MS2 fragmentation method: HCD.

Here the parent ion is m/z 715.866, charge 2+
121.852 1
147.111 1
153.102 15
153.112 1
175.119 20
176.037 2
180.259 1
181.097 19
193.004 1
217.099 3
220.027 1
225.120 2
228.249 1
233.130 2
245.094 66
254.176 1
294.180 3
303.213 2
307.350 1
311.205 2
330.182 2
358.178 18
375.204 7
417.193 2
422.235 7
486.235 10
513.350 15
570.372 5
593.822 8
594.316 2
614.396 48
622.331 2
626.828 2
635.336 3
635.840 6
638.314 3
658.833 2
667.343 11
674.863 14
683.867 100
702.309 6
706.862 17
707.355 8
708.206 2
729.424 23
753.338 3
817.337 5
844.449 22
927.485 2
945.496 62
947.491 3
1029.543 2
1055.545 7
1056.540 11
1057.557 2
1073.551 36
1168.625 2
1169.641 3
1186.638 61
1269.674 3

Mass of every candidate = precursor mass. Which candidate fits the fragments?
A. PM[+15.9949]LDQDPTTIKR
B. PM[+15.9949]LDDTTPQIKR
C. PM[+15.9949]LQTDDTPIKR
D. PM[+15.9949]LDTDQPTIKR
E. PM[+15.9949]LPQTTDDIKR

Answer: C

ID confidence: confident, 99%
Fragment ions: 175.119 -> y1, 303.213 -> y2, 513.350 -> y4, 614.396 -> y5, 729.424 -> y6, 844.449 -> y7, 945.496 -> y8, 1073.551 -> y9, 1186.638 -> y10, 593.822 -> y10++, 667.343 -> y11++, 245.094 -> b2, 358.178 -> b3, 486.235 -> b4, 702.309 -> b6, 817.337 -> b7, 927.485 -> y8-H2O, 1055.545 -> y9-H2O, 1168.625 -> y10-H2O, 1269.674 -> y11-CH4SO, 635.336 -> y11-CH4SO++, 658.833 -> y11-NH3++, 181.097 -> b2-CH4SO, 294.180 -> b3-CH4SO, 422.235 -> b4-CH4SO, 638.314 -> b6-CH4SO, 753.338 -> b7-CH4SO, 217.099 -> a2, 330.182 -> a3, 683.867 -> precursor-CH4SO++, 706.862 -> precursor-H2O++, 707.355 -> precursor-NH3++